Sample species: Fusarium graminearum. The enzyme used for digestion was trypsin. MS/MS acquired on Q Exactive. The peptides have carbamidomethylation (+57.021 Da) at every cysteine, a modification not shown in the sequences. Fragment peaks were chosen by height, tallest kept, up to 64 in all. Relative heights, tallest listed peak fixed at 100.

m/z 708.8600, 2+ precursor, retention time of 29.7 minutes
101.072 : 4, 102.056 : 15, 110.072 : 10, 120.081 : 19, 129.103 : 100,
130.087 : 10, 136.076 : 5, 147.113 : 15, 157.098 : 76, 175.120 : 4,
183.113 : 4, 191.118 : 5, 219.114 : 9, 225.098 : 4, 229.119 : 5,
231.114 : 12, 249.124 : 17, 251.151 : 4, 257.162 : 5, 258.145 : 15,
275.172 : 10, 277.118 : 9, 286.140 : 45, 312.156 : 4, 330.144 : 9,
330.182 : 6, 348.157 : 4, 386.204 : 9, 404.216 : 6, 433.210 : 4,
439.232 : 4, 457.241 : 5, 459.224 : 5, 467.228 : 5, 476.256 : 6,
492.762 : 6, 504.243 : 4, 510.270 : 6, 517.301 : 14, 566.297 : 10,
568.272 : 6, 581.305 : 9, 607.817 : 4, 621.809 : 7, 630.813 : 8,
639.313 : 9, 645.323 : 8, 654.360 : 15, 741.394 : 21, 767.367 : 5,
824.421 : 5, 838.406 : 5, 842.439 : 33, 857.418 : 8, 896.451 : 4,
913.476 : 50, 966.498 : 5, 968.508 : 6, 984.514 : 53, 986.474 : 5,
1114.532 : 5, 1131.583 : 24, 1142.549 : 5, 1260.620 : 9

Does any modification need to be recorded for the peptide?
No, there is none to report.

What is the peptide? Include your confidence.
GVEFAATSHLEQK - 0.99

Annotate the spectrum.
101.072 imm Q, 102.056 imm E, 110.072 imm H, 120.081 imm F, 129.103 a2, 130.087 y1-17, 147.113 y1, 157.098 b2, 191.118 int. FA-28, 219.114 int. FA, 225.098 int. SH, 229.119 int. VE, 249.124 int. EF-28, 251.151 int. HL, 257.162 y2-18, 258.145 a3, 275.172 y2, 277.118 int. EF, 286.140 b3, 330.144 int. EFA-18, 348.157 int. EFA, 386.204 y3-18, 404.216 y3, 433.210 b4, 439.232 int. TSHL, 457.241 y8^2, 467.228 int. SHLE, 492.762 y9^2, 504.243 b5, 517.301 y4, 566.297 y10^2, 621.809 y11-18^2, 630.813 y11^2, 654.360 y5, 741.394 y6, 824.421 y7-18, 842.439 y7, 896.451 y8-17, 913.476 y8, 966.498 y9-18, 984.514 y9, 1131.583 y10, 1142.549 b11, 1260.620 y11

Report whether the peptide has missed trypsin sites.
Missed sites: 0.

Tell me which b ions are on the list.
b2, b3, b4, b5 and b11.

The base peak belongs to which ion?
m/z 129.103 = a2; the first 2 residues (GV), charge 1+, minus CO.